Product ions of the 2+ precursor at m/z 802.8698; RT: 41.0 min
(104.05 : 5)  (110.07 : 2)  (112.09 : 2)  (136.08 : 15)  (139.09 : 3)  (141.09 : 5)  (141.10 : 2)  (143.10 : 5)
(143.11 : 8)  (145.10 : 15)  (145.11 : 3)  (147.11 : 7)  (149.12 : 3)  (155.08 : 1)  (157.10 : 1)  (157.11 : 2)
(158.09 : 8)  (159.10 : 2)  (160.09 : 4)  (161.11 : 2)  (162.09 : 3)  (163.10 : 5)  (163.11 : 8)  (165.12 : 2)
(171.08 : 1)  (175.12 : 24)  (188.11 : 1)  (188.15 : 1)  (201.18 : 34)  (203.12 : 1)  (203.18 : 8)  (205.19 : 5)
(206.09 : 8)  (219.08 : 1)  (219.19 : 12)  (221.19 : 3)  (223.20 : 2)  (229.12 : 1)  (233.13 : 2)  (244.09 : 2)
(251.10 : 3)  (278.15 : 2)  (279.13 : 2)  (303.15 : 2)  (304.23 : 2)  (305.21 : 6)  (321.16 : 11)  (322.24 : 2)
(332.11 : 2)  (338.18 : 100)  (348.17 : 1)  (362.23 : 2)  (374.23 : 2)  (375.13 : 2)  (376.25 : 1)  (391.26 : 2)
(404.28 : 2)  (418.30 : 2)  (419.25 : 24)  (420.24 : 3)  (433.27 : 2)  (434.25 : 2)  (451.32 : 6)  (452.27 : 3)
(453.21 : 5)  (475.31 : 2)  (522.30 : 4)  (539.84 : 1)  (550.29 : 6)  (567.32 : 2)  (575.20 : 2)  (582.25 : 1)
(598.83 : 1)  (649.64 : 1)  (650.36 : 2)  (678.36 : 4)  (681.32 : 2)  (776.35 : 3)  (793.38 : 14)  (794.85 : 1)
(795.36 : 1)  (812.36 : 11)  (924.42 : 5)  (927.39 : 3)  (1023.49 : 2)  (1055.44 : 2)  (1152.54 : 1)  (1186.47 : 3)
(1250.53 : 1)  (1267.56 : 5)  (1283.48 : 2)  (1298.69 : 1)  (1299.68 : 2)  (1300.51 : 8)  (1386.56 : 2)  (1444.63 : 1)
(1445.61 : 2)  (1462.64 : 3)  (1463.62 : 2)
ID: (+304.21)-NMQDMVEDYR
Probability: 99%
Modified residues: an iTRAQ 8-plex tag on the N-terminus
Precursor error: -1.7 ppm
Explained intensity: 54%
Cleavages seen: 9 of 9
Taxon: Homo sapiens
Residues whose order the peaks leave open: none
Fragment ions: 175.12 -> y1; 338.18 -> y2; 453.21 -> y3; 582.25 -> y4; 681.32 -> y5; 812.36 -> y6; 927.39 -> y7; 1055.44 -> y8; 1186.47 -> y9; 419.25 -> b1; 550.29 -> b2; 678.36 -> b3; 793.38 -> b4; 924.42 -> b5; 1023.49 -> b6; 1152.54 -> b7; 1267.56 -> b8; 157.11 -> y1-H2O; 158.09 -> y1-NH3; 321.16 -> y2-NH3; 776.35 -> b4-NH3; 1250.53 -> b8-NH3; 391.26 -> a1; 522.30 -> a2; 650.36 -> a3; 229.12 -> internal VE; 244.09 -> internal QD; 375.13 -> internal MQD; 104.05 -> imm. M; 112.09 -> imm. R-NH3; 136.08 -> imm. Y; 305.21 -> cleaved tag

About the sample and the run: The sample was taken from Homo sapiens. Sample details: material: uterosacral ligament connective tissue. Enzyme: trypsin. Spectra from Q Exactive.